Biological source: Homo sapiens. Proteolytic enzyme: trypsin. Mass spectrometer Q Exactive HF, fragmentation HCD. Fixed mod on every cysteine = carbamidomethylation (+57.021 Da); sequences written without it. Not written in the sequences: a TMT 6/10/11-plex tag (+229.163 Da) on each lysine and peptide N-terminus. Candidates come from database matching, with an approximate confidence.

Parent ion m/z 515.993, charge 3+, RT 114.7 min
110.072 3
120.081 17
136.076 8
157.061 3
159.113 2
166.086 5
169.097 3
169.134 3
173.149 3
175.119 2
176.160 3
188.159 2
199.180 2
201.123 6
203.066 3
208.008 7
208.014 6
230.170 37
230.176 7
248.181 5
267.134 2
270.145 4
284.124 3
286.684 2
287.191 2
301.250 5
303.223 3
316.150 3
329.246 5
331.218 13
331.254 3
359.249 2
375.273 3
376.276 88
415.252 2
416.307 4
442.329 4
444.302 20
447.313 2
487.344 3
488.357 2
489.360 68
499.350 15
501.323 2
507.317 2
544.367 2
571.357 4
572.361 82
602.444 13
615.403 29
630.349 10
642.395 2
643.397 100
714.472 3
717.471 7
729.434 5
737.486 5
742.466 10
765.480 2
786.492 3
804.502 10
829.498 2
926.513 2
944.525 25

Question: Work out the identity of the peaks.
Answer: 376.276 [y1 +K] | 489.360 [y2 +L] | 602.444 [y3 +L] | 717.471 [y4 +D] | 804.502 [y5 +S] | 331.218 [b1 +T] | 444.302 [b2 +L] | 572.361 [b4 +AG] | 643.397 [b5 +A] | 742.466 [b6 +V] | 829.498 [b7 +S] | 944.525 [b8 +D] | 359.249 [y1-NH3] | 786.492 [y5-H2O] | 507.317 [y8-H2O++] | 926.513 [b8-H2O] | 303.223 [a1] | 416.307 [a2] | 487.344 [a3] | 544.367 [a4] | 615.403 [a5] | 714.472 [a6] | 203.066 [int. SD] | 316.150 [int. SDL] | 230.170 [tag ion]

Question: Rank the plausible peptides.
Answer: TLAGAVSDLLK
Match confidence: 99%